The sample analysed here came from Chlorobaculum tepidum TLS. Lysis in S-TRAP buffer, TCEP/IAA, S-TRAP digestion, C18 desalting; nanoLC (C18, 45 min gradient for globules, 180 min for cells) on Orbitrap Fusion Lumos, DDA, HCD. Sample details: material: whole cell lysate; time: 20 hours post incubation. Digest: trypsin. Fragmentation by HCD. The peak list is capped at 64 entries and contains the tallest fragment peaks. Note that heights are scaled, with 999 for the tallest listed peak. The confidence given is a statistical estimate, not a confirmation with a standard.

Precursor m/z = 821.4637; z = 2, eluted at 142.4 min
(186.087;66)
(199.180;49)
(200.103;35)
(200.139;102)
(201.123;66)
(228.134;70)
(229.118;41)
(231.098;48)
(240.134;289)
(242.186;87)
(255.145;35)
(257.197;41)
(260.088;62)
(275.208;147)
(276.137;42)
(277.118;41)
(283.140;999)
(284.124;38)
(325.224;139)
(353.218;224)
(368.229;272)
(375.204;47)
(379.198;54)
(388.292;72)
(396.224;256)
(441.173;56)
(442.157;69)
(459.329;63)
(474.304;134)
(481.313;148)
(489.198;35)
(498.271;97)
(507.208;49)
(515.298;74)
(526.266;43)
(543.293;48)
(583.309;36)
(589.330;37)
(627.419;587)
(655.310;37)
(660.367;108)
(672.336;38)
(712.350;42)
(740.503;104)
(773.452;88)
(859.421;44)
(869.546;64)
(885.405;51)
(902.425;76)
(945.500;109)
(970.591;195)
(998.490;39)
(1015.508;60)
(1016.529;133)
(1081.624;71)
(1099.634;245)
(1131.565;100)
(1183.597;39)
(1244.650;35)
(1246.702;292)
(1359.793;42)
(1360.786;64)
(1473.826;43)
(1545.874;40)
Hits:
- PANLFETEIPAALKK: 99%
Modified residues: none
Formula: C76H124N18O22
Theoretical neutral mass: 1640.9138 Da
Mass error: -0.6 ppm
Intensity explained: 76%
Bond coverage: 11 of 14
From protein: Pyruvate, phosphate dikinase (ppd, Q8KBV0)
Location: 74-88
Organism: Chlorobaculum tepidum
Marked peaks:
- b3, 283.140
- y6, 627.419
- y11, 1246.702
- int PAA, 240.134
- a4, 368.229
- b4, 396.224
- y10, 1099.634
- int IPAA, 353.218
- y9, 970.591
- int PAALK, 481.313
- y2, 275.208
- y7, 740.503
- int NL-CO, 200.139
- int LK, 242.186
- b8, 902.425
- a5, 515.298
- y3, 388.292
- y10-H2O, 1081.624
- int NL, 228.134
- int AN, 186.087
- y12 M+1, 1360.786
- y8, 869.546
- y4, 459.329
- b9, 1015.508
- b4-NH3, 379.198
- b8-NH3, 885.405
- int FETE, 507.208
- int ET, 231.098
- b5, 543.293
- int NLF, 375.204
- b5-NH3, 526.266
- y13, 1473.826
- y12, 1359.793
- y2-H2O, 257.197
- int FE, 277.118
- b9-NH3, 998.490
- b11, 1183.597
- b6, 672.336
- b6-NH3, 655.310
- a3, 255.145